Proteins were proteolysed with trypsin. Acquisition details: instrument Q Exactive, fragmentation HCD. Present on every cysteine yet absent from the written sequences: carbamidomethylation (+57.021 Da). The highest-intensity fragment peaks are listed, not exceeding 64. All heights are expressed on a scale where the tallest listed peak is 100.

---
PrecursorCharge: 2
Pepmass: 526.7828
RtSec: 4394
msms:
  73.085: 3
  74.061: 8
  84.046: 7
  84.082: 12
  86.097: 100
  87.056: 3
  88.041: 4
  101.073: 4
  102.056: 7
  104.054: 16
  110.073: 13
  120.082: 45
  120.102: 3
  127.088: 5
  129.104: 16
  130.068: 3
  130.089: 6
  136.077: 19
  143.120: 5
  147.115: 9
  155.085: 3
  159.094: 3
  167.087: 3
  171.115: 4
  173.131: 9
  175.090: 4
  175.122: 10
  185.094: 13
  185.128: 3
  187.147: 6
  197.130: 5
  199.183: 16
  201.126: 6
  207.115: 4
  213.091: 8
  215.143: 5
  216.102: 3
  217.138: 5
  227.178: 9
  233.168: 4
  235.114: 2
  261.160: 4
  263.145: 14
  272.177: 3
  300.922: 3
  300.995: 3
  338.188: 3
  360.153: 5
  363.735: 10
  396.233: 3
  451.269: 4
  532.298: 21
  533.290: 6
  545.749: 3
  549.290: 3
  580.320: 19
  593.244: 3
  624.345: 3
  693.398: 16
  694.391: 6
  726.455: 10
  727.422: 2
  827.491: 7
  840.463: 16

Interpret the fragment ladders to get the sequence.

The precursor at m/z 526.7828 with charge 2+ has a neutral mass of 1051.551 Da.

y series, reading in from the C-terminus, initial value water plus a proton (19.018):
y1 175.122: +156.104 = R
y2 338.188: +163.066 = Y
y3 451.269: +113.081 = L/I
y4 580.320: +129.051 = E
y5 693.398: +113.078 = L/I
y6 840.463: +147.065 = F
Taking the last y ion from MH+ leaves 212.10 = perhaps D + P (order unknown)

b series read N-terminus first; origin at a proton (1.007):
b2 213.091: +212.084 = perhaps D + P (order unknown)
b3 360.153: +147.062 = F

Together the steps give <gap 212.084>FLELYR, with each open stretch written as its mass. L = Leu or Ile.

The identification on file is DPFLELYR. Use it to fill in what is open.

212.084: DP, 212.080 by calculation
Its calculated mass is 1051.534 Da, and the precursor gives 1051.551.

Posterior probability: 99%
Assignments: {"84.046": "immonium E-H2O", "86.097": "immonium L/I", "88.041": "a1", "102.056": "immonium E", "120.082": "immonium F", "136.077": "immonium Y", "175.122": "y1", "185.094": "a2", "213.091": "b2", "338.188": "y2", "360.153": "b3", "451.269": "y3", "580.320": "y4", "693.398": "y5", "840.463": "y6"}